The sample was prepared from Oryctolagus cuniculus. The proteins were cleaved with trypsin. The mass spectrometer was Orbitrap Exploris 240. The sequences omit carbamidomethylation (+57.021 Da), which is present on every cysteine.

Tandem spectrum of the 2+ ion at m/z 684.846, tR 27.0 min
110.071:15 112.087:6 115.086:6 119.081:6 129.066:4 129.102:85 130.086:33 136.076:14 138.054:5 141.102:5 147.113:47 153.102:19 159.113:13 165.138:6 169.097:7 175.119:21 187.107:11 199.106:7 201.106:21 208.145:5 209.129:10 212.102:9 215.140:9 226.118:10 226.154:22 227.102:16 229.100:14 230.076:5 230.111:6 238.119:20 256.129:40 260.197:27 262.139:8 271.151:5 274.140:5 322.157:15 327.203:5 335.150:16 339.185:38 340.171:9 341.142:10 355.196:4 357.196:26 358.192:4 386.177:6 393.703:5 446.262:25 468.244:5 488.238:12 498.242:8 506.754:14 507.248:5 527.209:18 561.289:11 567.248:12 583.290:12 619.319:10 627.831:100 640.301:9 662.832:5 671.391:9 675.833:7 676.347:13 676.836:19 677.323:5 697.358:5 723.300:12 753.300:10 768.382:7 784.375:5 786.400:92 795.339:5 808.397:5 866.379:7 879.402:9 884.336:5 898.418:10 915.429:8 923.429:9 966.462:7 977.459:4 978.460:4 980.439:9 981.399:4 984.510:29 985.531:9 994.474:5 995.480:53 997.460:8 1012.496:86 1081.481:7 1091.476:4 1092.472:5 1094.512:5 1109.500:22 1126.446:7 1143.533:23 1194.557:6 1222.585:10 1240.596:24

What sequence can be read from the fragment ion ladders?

Precursor m/z 684.846, charge 2+, neutral mass 1367.677 Da.

We read the y series from the C-terminus, starting from water plus a proton (19.018):
y1 147.113: +128.095 = K
y2 260.197: +113.084 = L/I
y? 446.262: +186.065 = a gap, perhaps W, or A + D, or E + G
y? 561.289: +115.027 = D
y? 786.400: +225.111 = a gap, perhaps P + Q
y? 1012.496: +226.096 = a gap, perhaps E + P
y? 1143.533: +131.037 = M
y? 1240.596: +97.063 = P
Subtract the last y ion from the whole peptide (MH+): 128.09 = K

b series read N-terminus first; origin at a proton (1.007):
b2 226.154: +225.147 = a gap, perhaps K + P
b3 357.196: +131.042 = M
b5 583.290: +226.094 = a gap, perhaps E + P
b7 808.397: +225.107 = a gap, perhaps P + Q
b8 923.429: +115.032 = D
b9 980.439: +57.010 = G
b10 1109.500: +129.061 = E
b11 1222.585: +113.085 = L/I
From the end of the b ladder to the whole peptide (MH+, less water): 128.09 = K

Reading, N- to C-terminus: KPM[226.094 Da][225.107 Da]DGELK (unresolved stretches are given as masses). Each L may be isoleucine.

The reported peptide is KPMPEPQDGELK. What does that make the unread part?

226.094: PE, 226.095 by calculation
225.107: PQ, 225.111 by calculation
Total: 1367.676 Da calculated, 1367.677 Da from the precursor.

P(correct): 99%
Annotated peaks: [(129.102, "y1-H2O"), (130.086, "y1-NH3"), (147.113, "y1"), (199.106, "int PE-CO"), (201.106, "int PM-CO"), (208.145, "b2-H2O"), (209.129, "b2-NH3"), (226.118, "int PQ"), (226.154, "b2"), (227.102, "int PE"), (229.100, "int PM"), (260.197, "y2"), (339.185, "b3-H2O"), (340.171, "b3-NH3"), (357.196, "b3"), (393.703, "y7^2"), (446.262, "y4"), (498.242, "y9-NH3^2"), (506.754, "y9^2"), (527.209, "int PQDGE"), (561.289, "y5"), (583.290, "b5"), (675.833, "precursor-H2O^2"), (768.382, "y7-H2O"), (786.400, "y7"), (808.397, "b7"), (898.418, "y8-NH3"), (923.429, "b8"), (980.439, "b9"), (994.474, "y9-H2O"), (995.480, "y9-NH3"), (1012.496, "y9"), (1091.476, "b10-H2O"), (1092.472, "b10-NH3"), (1109.500, "b10"), (1143.533, "y10"), (1222.585, "b11"), (1240.596, "y11")]